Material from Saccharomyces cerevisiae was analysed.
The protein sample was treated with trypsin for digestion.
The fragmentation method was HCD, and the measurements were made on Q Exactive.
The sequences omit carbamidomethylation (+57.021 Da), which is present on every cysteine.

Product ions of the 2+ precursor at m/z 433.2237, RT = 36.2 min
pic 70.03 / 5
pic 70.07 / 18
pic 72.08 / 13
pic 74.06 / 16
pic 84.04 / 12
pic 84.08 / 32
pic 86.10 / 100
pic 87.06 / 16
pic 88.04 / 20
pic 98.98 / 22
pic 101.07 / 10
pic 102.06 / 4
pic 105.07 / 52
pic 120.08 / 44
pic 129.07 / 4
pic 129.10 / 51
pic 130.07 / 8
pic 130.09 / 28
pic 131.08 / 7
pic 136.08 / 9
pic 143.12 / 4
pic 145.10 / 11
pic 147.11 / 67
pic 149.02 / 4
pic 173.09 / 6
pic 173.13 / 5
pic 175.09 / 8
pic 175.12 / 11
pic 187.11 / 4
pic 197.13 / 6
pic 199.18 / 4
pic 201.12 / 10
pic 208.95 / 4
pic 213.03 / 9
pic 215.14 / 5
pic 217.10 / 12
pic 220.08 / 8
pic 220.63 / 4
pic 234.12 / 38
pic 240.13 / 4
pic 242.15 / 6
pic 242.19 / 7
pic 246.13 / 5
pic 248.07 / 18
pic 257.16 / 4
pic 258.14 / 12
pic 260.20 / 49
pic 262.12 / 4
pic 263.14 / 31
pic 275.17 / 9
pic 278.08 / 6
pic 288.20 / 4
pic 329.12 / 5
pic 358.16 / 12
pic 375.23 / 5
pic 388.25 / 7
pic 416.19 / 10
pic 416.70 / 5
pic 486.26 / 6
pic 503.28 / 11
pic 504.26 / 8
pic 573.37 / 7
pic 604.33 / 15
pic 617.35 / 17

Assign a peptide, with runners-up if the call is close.
NFTDIQK (98%)

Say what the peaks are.
147.11 y1; 275.17 y2; 388.25 y3; 503.28 y4; 604.33 y5; 262.12 b2; 129.10 y1-H2O; 130.09 y1-NH3; 257.16 y2-H2O; 258.14 y2-NH3; 486.26 y4-NH3; 87.06 a1; 234.12 a2; 74.06 imm T; 84.04 imm Q-NH3; 84.08 imm K-NH3; 86.10 imm L/I; 88.04 imm D; 101.07 imm Q; 120.08 imm F

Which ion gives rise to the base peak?
That peak, m/z 86.10, is imm L/I: the immonium ion of leucine or isoleucine.